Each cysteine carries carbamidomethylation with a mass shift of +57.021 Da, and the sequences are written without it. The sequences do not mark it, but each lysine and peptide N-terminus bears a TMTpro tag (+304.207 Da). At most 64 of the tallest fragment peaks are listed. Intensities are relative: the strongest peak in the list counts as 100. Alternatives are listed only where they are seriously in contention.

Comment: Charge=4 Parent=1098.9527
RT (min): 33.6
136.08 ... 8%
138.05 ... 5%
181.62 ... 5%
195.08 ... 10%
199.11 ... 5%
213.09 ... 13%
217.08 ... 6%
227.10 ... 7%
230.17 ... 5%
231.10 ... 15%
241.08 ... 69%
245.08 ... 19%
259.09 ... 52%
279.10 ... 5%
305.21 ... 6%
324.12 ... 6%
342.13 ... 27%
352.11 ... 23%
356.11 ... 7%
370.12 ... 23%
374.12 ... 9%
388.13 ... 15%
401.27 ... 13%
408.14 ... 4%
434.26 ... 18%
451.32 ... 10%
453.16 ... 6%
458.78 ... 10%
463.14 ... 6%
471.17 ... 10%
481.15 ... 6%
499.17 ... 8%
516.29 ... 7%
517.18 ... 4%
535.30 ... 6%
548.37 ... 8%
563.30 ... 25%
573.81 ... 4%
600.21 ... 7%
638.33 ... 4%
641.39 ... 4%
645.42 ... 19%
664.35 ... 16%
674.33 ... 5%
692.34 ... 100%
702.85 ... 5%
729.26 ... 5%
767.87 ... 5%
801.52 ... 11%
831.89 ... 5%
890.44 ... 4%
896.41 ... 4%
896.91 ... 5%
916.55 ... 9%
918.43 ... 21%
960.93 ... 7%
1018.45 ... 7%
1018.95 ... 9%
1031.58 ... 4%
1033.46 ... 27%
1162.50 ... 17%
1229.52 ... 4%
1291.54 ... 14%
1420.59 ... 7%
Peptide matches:
1. EEEPEDEEEEEEEEEYDEEEEEEDDDRPPK: firm
Modified residues: only the fixed ones; Molecular formula: C167[13C]14H264N36[15N]4O86; Precursor mass error: -1.1 ppm; Cleavages seen: 21 of 29; Protein: Transcription elongation factor SPT5 (SUPT5H, O00267); Position in protein: 39-68; Taxon: Homo sapiens
Peaks accounted for: 451.32: y1, 548.37: y2, 645.42: y3, 801.52: y4, 401.27: y4(2+), 916.55: y5, 458.78: y5(2+), 1031.58: y6, 516.29: y6(2+), 573.81: y7(2+), 638.33: y8(2+), 702.85: y9(2+), 831.89: y11(2+), 896.41: y12(2+), 960.93: y13(2+), 1018.45: y14(2+), 434.26: b1, 563.30: b2, 692.34: b3, 918.43: b5, 1033.46: b6, 1162.50: b7, 1291.54: b8, 1420.59: b9, 674.33: b3-H2O, 535.30: a2, 664.35: a3, 890.44: a5, 199.11: internal EP-CO, 217.08: internal ED-CO, 227.10: internal EP, 231.10: internal EE-CO, 241.08: internal EE-H2O, 245.08: internal ED, 259.09: internal EE, 279.10: internal YD, 324.12: internal PED-H2O, 342.13: internal PED, 356.11: internal EDE-H2O, 370.12: internal EEE-H2O, 374.12: internal EDE, 388.13: internal EEE, 408.14: internal EYD, 471.17: internal EPED, 517.18: internal EEEE, 600.21: internal PEDEE, 729.26: internal PEDEEE, 136.08: Imm-Y, 305.21: intact tag, 896.91: y12(2+) iso1, 1018.95: y14(2+) iso1

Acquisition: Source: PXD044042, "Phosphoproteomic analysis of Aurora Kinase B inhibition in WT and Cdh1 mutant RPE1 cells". The origin of the sample is Homo sapiens. Proteins were proteolysed with trypsin. The measurements used Orbitrap Eclipse as the mass spectrometer and HCD for fragmentation.